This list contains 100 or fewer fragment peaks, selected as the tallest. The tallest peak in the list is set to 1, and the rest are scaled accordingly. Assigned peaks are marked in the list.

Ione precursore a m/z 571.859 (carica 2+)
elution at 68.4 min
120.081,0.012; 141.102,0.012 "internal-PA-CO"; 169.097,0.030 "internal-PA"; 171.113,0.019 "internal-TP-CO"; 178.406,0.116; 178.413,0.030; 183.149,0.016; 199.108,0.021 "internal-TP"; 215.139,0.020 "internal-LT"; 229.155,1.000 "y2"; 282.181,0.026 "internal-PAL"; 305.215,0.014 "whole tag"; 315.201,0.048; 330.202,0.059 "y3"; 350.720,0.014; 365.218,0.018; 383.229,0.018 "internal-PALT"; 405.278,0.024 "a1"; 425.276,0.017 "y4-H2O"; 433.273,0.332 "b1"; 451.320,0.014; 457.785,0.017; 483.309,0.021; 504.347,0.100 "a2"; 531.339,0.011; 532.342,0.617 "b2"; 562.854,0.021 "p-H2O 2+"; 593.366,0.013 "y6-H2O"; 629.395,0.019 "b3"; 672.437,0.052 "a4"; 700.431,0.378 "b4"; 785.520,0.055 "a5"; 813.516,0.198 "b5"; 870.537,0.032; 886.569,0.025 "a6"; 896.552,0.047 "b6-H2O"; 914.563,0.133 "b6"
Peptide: [TMTpro]-QVPALTPL
Confidence: 0.99
Competing matches: n/a
Calculated mass: 1141.7032 Da
Intensity explained: 90%
Bond coverage: 6 of 7
Observed mass: 1141.703 Da
Specificity: one end was not made by the enzyme

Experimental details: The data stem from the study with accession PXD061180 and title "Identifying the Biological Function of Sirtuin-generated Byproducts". The sample comes from Homo sapiens. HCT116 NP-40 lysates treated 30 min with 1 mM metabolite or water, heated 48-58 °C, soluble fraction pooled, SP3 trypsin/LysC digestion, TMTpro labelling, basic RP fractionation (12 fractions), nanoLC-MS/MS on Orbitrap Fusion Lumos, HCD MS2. Experimental condition: strain: HCT116; material: cell lysate; extract: soluble fraction after 48-58 °C heat gradient; multiplexed treatments: water control, O-acetyl-ADP-ribose, ADP-ribose, nicotinamide, NAD, AMP (1 mM each). Proteolysis was carried out with trypsin. Instrument: Orbitrap Fusion Lumos; fragmentation: HCD.